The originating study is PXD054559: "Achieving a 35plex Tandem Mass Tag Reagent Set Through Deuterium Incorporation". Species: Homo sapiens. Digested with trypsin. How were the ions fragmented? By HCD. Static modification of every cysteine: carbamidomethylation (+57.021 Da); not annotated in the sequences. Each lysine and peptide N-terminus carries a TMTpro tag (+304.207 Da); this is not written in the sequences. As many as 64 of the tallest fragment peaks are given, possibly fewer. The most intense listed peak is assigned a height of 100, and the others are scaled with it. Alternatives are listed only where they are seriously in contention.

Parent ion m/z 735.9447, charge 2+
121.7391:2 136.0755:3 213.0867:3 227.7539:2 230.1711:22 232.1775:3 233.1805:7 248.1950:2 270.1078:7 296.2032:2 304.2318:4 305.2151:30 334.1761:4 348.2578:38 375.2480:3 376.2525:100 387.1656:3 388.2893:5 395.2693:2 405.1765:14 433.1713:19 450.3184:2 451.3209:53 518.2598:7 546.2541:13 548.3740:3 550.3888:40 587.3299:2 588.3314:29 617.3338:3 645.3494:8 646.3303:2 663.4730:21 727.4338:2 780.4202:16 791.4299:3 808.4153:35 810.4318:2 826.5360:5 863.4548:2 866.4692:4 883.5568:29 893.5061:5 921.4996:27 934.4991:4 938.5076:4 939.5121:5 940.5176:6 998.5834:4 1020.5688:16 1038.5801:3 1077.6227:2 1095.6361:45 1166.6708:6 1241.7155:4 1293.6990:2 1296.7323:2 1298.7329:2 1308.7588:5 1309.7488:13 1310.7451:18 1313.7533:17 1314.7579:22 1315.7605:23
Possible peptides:
* APDGYIVK [secure, 99%]
Formula: C56[13C]14H113N11[15N]4O18 | Calculated mass: 1469.8739 Da | Precursor error: +0.6 ppm | Bond coverage: 7 of 7 | Order not shown by the fragments: none
Fragment matches: {"451.3209": "y1 +K", "550.3888": "y2 +V", "663.4730": "y3 +I", "826.5360": "y4 +Y", "883.5568": "y5 +G", "998.5834": "y6 +D", "1095.6361": "y7 +P", "376.2525": "b1 +A", "588.3314": "b3 +PD", "645.3494": "b4 +G", "808.4153": "b5 +Y", "921.4996": "b6 +I", "1020.5688": "b7 +V", "1077.6227": "y7-H2O", "348.2578": "a1", "780.4202": "a5", "893.5061": "a6", "727.4338": "p-NH3^2+", "213.0867": "internal PD", "270.1078": "internal PDG", "334.1761": "internal GYI", "433.1713": "internal PDGY", "546.2541": "internal PDGYI", "136.0755": "immonium Y", "305.2151": "intact tag"}